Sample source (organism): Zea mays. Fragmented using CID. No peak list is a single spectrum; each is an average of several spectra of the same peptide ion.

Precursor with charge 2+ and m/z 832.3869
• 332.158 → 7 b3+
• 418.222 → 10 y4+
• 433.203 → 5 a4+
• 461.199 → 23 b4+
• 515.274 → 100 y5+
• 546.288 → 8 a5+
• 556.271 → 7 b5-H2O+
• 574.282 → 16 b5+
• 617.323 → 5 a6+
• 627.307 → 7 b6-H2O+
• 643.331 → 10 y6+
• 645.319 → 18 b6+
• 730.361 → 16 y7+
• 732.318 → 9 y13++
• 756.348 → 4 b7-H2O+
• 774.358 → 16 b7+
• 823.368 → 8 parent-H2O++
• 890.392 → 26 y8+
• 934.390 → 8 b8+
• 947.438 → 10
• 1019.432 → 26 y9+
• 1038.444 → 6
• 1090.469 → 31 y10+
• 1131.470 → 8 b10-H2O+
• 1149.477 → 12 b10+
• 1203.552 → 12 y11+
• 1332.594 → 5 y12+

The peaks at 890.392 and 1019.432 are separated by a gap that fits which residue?
Gap: 129.040 | Match: glutamate (E) | Residue mass: 129.043

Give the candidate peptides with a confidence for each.
SLMELAEC[Carbamidomethyl]SQPPSSK (confident)

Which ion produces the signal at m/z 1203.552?
mz=1203.552; ion=y11+; description=the last 11 residues (LAECSQPPSSK), charge 1+